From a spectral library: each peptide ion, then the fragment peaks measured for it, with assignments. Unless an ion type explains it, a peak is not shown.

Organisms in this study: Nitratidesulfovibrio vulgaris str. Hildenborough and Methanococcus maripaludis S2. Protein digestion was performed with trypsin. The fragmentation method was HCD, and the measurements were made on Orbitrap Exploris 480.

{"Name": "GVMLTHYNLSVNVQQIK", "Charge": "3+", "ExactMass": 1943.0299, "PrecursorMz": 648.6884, "peak_list": [[104.053, 36, "immonium M"], [110.072, 24, "immonium H"], [129.103, 100, "a2"], [136.076, 24, "immonium Y"], [147.113, 15, "y1"], [157.098, 16, "b2"], [388.256, 9, "y3"], [391.201, 9, "internal YNL"], [499.292, 11, "y4-NH3"], [516.318, 22, "y4"], [615.388, 16, "y5"], [721.895, 12, "y12++"], [729.429, 56, "y6"], [802.395, 9, "b7"], [828.501, 21, "y7"], [894.483, 18, "y15++"], [915.529, 25, "y8"], [916.431, 18, "b8"], [1029.511, 10, "b9"], [1098.545, 15, "b10-H2O"], [1116.554, 9, "b10"], [1142.665, 10, "y10"]]}
Reliability: confident

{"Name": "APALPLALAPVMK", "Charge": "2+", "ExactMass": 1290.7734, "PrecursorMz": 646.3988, "peak_list": [[104.053, 1, "immonium M"], [129.102, 2, "y1-H2O"], [130.086, 1, "y1-NH3"], [141.103, 10, "a2"], [147.113, 2, "y1"], [157.134, 2, "internal AL-CO"], [169.098, 24, "b2"], [183.150, 5, "internal LP-CO"], [185.129, 1, "internal AL"], [197.129, 1, "internal PV"], [211.145, 4, "internal LP"], [212.141, 1, "a3"], [222.126, 3, "b3-H2O"], [240.135, 55, "b3"], [278.154, 5, "y2"], [282.182, 21, "internal PAL"], [325.225, 30, "a4"], [328.171, 1, "internal PVM"], [353.220, 23, "b4"], [395.268, 5, "internal ALPL"], [456.265, 1, "y4-H2O"], [466.304, 9, "internal PLALA"], [470.291, 11, "y9++"], [474.276, 38, "y4"], [526.832, 3, "y10++"], [545.313, 11, "y5"], [563.355, 4, "b6"], [610.874, 2, "y12++"], [634.401, 2, "b7"], [658.399, 7, "y6"], [729.436, 14, "y7"], [747.480, 2, "b8"], [818.514, 2, "b9"], [842.522, 7, "y8"], [939.574, 100, "y9"], [1052.657, 5, "y10"], [1123.692, 8, "y11"]]}
Reliability: confident

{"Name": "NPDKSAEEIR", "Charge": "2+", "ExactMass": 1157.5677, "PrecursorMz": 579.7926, "peak_list": [[175.119, 10, "y1"], [184.108, 7, "a2"], [185.093, 2, "internal PD-CO"], [195.077, 9, "b2-NH3"], [212.103, 13, "b2"], [213.087, 5, "internal PD"], [244.129, 4, "internal DK"], [288.204, 26, "y2"], [309.120, 5, "b3-H2O"], [310.104, 16, "b3-NH3"], [327.130, 10, "b3"], [341.183, 7, "internal PDK"], [408.216, 1, "y7-NH3++"], [416.731, 14, "y7++"], [417.243, 10, "y3"], [428.217, 2, "internal PDKS"], [438.199, 7, "b4-NH3"], [455.224, 4, "b4"], [465.239, 2, "y8-H2O++"], [465.735, 1, "y8-NH3++"], [474.244, 14, "y8++"], [513.765, 13, "y9-H2O++"], [522.770, 92, "y9++"], [525.230, 3, "b5-NH3"], [542.260, 4, "b5"], [546.290, 13, "y4"], [570.786, 20, "precursor-H2O++"], [571.280, 52, "precursor-NH3++"], [617.327, 30, "y5"], [686.346, 4, "y6-H2O"], [704.358, 100, "y6"], [815.431, 1, "y7-NH3"], [832.454, 45, "y7"], [853.371, 1, "b8-H2O"], [871.381, 5, "b8"], [929.476, 1, "y8-H2O"], [947.480, 28, "y8"], [1044.533, 5, "y9"]]}
Reliability: confident

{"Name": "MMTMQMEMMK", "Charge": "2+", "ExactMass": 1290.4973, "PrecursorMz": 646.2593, "peak_list": [[101.071, 18, "immonium Q"], [102.055, 9, "immonium E"], [104.053, 73, "immonium M"], [129.102, 25, "y1-H2O"], [130.086, 12, "y1-NH3"], [147.113, 25, "y1"], [205.101, 20, "internal MT-CO"], [215.086, 6, "internal MT-H2O"], [233.096, 14, "internal MT"], [235.094, 77, "a2"], [263.089, 37, "b2"], [278.154, 27, "y2"], [346.124, 10, "b3-H2O"], [361.156, 8, "internal TMQ"], [364.136, 19, "b3"], [392.131, 8, "internal MEM"], [409.196, 36, "y3"], [492.197, 6, "internal MTMQ"], [538.236, 17, "y4"], [669.277, 31, "y5"], [779.328, 8, "y6-H2O"], [780.307, 18, "y6-NH3"], [797.339, 37, "y6"], [928.377, 40, "y7"], [1029.426, 100, "y8"], [1160.462, 27, "y9"]]}
Reliability: confident